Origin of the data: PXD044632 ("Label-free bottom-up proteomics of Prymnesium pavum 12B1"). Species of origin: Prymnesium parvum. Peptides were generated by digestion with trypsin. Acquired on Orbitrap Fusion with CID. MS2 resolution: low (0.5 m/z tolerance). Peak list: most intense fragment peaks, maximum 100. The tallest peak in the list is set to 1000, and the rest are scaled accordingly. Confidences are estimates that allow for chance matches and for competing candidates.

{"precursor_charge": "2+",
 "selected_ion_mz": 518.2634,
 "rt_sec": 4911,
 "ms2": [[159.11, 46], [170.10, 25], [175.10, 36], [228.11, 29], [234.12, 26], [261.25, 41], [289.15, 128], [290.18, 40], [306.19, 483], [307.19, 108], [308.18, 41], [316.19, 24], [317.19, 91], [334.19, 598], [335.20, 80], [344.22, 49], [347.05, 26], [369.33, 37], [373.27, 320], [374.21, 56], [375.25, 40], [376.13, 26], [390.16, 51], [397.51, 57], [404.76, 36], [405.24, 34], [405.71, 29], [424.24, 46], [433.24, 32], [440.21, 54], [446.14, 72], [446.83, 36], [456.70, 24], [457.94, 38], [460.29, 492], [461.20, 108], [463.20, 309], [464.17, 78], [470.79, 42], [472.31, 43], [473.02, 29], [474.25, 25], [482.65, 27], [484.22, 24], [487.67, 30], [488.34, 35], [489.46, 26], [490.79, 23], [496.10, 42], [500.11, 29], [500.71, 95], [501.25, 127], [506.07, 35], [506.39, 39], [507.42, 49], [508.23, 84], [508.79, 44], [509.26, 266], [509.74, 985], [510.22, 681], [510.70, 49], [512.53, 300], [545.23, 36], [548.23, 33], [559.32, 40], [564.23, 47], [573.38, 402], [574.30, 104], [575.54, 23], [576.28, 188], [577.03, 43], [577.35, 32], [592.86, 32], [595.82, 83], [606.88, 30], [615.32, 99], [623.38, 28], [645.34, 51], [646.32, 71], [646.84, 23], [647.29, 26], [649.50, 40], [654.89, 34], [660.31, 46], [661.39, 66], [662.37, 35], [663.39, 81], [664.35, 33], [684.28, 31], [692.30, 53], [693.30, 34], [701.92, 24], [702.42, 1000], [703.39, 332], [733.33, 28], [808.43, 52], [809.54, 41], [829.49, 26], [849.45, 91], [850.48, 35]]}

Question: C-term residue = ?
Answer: Arginine, R.

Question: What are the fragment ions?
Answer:
y1	175.10
y3	373.27
y4	460.29
y5	573.38
y6	702.42
y7	849.45
b2	334.19
b3	463.20
b4	576.28
b5	663.39
b2-H2O	316.19
b2-NH3	317.19
b5-H2O	645.34
a2	306.19
parent-H2O++	509.26
parent-NH3++	510.22
y3 M+1	374.21
y4 M+1	461.20
b3 M+1	464.17
y5 M+1	574.30
b5 M+1	664.35
y6 M+1	703.39
y7 M+1	850.48

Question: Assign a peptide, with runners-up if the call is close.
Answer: WFELSPTR (prob. 99%)

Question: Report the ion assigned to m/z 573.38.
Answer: m/z 573.38 corresponds to y5, i.e. the last 5 residues (LSPTR), charge 1+.